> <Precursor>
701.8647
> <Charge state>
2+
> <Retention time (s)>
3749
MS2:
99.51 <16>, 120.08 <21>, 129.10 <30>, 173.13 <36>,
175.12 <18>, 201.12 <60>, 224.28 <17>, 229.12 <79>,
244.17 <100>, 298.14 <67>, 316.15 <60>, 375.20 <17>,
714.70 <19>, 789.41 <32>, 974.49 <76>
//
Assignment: IDSLGQTEIAMPK [99%]
Modifications: none
Calculated mass: 1401.7174 Da
Bond coverage: 6 of 12
Taxon: Streptococcus mutans
Observed mass: 1401.715 Da
Identified fragments: 244.17 y2, 229.12 b2, 974.49 y9, 298.14 b3-H2O, 316.15 b3, 201.12 a2, 789.41 y7, 129.10 y1-H2O, 375.20 y3

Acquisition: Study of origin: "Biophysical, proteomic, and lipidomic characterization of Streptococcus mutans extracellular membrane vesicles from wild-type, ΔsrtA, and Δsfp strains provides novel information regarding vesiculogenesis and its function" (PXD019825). The sample originates from Streptococcus mutans serotype C. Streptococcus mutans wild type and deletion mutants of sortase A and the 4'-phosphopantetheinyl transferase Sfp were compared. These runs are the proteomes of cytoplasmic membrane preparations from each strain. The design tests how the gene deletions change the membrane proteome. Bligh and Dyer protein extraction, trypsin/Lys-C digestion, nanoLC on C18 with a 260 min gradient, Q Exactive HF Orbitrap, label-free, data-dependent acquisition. The sample: material: cytoplasmic membrane; medium: Terleckyj defined medium; genotype: srtA deletion. The proteins were cleaved with trypsin. Acquired on Q Exactive HF.